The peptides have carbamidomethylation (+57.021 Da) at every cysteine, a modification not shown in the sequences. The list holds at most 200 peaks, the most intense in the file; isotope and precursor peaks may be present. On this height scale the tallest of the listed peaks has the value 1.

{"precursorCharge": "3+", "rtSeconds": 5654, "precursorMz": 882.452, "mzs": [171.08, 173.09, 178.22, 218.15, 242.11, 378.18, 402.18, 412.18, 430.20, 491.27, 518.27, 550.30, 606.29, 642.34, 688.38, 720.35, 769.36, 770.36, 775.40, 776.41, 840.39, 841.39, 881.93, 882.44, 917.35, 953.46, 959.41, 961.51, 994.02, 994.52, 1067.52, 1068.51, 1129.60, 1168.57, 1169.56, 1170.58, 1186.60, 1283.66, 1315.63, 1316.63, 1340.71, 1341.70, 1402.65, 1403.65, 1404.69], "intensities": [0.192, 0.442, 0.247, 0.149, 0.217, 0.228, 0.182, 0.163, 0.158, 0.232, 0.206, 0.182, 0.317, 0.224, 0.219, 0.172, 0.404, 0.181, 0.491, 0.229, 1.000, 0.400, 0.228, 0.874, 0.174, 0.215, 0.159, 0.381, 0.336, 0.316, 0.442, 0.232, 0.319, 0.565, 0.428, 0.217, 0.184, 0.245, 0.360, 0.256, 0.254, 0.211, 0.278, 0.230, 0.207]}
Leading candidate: CLQLGSPGPGPVAAGPGPASVSGLAAGSGR
Confidence in the match: 90%
Modified residues: only the fixed ones
Monoisotopic mass: 2644.3391 Da
Share of listed intensity explained: 30%
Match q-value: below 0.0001
Source protein: Uncharacterized protein KIAA2013 (KIAA2013, Q8IYS2)
Residues: 154-183
Protein's organism: Homo sapiens
Assignments: 242.11: GSP internal | 402.18: b3 | 430.20: y5-17 | 518.27: y6 | 642.34: y15(2+) | 688.38: y8 | 775.40: y9 | 776.41: y9 iso1 | 961.51: y11 | 994.02: y24(2+) | 994.52: y24(2+) iso1 | 1129.60: y13 | 1186.60: y14 | 1283.66: y15 | 1340.71: y16
Probably co-isolated: TASTSFTNIAYDLCAK [z=2] - 173.09: b2 | 218.15: y2 | 378.18: y3 | 491.27: y4 | 606.29: y5 | 769.36: y6 | 840.39: y7 | 1067.52: y9 | 1168.57: y10 | 1315.63: y11

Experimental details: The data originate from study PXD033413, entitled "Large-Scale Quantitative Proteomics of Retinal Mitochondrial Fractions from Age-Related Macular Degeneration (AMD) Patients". Organism(s): Homo sapiens. Sample conditions: material: retinal pigment epithelium, organelle-enriched fraction; clinical group: no AMD (Minnesota Grading System stage 1). Enzyme: trypsin. The mass spectrometer used for acquisition was Orbitrap Fusion Lumos.